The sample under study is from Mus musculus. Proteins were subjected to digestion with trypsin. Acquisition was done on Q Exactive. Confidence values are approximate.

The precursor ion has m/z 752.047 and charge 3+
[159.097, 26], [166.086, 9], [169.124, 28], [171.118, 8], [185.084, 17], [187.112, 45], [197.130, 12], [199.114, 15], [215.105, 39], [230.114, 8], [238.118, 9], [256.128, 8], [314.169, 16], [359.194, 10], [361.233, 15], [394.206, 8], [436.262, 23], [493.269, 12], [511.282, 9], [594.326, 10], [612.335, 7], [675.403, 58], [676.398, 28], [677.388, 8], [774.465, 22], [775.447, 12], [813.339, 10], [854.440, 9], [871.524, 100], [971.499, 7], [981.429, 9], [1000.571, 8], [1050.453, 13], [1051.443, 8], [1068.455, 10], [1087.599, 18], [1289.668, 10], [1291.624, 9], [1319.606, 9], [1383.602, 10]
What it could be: not identified
Measured neutral mass: 2253.119 Da